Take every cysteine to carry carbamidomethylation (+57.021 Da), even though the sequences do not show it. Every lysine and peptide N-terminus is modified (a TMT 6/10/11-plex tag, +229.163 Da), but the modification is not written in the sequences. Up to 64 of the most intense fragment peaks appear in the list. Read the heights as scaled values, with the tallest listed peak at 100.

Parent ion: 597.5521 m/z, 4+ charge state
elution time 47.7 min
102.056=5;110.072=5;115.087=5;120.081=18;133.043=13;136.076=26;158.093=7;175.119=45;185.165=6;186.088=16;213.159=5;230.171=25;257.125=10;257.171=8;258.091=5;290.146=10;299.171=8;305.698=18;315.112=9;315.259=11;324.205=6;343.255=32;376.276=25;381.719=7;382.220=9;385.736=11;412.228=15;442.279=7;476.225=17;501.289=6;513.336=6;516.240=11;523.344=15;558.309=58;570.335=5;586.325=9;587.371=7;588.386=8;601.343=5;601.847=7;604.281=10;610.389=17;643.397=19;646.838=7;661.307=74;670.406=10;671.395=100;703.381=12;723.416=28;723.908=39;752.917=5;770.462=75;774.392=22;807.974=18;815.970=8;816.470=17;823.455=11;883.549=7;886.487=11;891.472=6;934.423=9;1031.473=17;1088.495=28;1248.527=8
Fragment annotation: 175.119 y1 +R, 290.146 y2 +D, 476.225 y3 +W, 604.281 y4 +Q, 661.307 y5 +G, 774.392 y6 +I, 934.423 y7 +C, 1031.473 y8 +P, 516.240 y8++, 1088.495 y9 +G, 1248.527 y10 +C, 501.289 b3 +DVG, 558.309 b4 +G, 671.395 b5 +I, 770.462 b6 +V, 883.549 b7 +L, 158.093 y1-NH3, 643.397 a5, 185.165 internal IV-CO, 186.088 internal AN, 213.159 internal IV, 257.125 internal ANA, 258.091 internal PC, 299.171 internal LAN, 315.112 internal CGP, 133.043 immonium C(cam), 230.171 intact tag
Ranking: {"DVGGIVLANACGPCIGQWDR": 0.99}
Precursor mass error: +2.9 ppm | Bond coverage: 15 of 19 | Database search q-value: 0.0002 | Taxon: Rattus norvegicus | Measured neutral mass: 2386.179 Da | Residues whose order the peaks leave open: D1-G3, A8-A10

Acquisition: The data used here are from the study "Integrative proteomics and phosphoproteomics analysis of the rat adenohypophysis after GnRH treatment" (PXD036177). The sample derives from Rattus norvegicus. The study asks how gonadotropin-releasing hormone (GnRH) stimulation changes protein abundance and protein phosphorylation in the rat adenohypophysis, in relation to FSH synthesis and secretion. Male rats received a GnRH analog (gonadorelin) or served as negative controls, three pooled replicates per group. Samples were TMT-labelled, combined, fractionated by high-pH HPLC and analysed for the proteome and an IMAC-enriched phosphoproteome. Experimental condition: material: adenohypophysis; multiplexed conditions: negative control and GnRH (gonadorelin) treated. The digesting enzyme was trypsin. Spectra were recorded on Q Exactive HF using HCD fragmentation.